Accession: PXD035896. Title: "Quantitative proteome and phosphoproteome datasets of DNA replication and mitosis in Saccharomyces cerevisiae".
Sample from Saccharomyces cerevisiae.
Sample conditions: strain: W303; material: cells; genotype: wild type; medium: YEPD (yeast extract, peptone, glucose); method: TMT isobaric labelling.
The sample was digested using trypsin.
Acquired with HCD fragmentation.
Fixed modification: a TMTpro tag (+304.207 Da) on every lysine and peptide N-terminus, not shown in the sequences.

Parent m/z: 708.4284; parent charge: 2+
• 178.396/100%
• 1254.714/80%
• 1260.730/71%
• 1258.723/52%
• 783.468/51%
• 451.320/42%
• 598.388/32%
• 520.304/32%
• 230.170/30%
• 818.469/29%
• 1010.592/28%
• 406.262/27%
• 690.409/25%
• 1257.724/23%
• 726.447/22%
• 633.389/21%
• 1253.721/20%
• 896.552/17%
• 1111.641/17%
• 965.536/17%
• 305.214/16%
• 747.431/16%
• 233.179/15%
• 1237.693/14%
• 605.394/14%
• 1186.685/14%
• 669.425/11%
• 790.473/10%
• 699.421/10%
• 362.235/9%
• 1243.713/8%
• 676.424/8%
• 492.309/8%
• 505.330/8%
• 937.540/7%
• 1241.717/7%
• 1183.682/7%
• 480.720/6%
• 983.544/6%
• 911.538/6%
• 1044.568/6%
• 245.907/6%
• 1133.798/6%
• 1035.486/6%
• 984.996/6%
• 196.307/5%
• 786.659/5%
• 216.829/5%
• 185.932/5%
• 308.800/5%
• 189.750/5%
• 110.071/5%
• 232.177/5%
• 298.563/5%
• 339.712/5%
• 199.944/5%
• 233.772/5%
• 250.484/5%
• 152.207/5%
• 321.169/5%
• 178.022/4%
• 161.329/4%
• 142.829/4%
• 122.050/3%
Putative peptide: TNLGGAFK
Confidence in the match: almost certain
Competing matches: none in contention
Modified residues: only the fixed ones
Bond coverage: 7 of 7
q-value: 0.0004
Protein: Eukaryotic translation initiation factor 3 subunit J (HCR1, Q05775)
Position in protein: 237-244
Taxon: Saccharomyces cerevisiae
Neutral mass: 1414.842 Da
Ions assigned:
• 178.396/100% ?
• 1254.714/80% ?
• 1260.730/71% ?
• 1258.723/52% ?
• 783.468/51% y5
• 451.320/42% y1
• 598.388/32% y2
• 520.304/32% b2
• 230.170/30% ?
• 818.469/29% b6
• 1010.592/28% y7
• 406.262/27% b1
• 690.409/25% b4
• 1257.724/23% ?
• 726.447/22% y4
• 633.389/21% b3
• 1253.721/20% ?
• 896.552/17% y6
• 1111.641/17% ?
• 965.536/17% b7
• 305.214/16% whole tag
• 747.431/16% b5
• 233.179/15% ?
• 1237.693/14% ?
• 605.394/14% a3
• 1186.685/14% ?
• 669.425/11% y3
• 790.473/10% a6
• 699.421/10% parent-18^2+
• 362.235/9% ?
• 1243.713/8% ?
• 676.424/8% ?
• 492.309/8% a2
• 505.330/8% ?
• 937.540/7% a7
• 1241.717/7% ?
• 1183.682/7% ?
• 480.720/6% ?
• 983.544/6% ?
• 911.538/6% ?
• 1044.568/6% ?
• 245.907/6% ?
• 1133.798/6% ?
• 1035.486/6% ?
• 984.996/6% ?
• 196.307/5% ?
• 786.659/5% ?
• 216.829/5% ?
• 185.932/5% ?
• 308.800/5% ?
• 189.750/5% ?
• 110.071/5% ?
• 232.177/5% ?
• 298.563/5% ?
• 339.712/5% ?
• 199.944/5% ?
• 233.772/5% ?
• 250.484/5% ?
• 152.207/5% ?
• 321.169/5% ?
• 178.022/4% ?
• 161.329/4% ?
• 142.829/4% ?
• 122.050/3% ?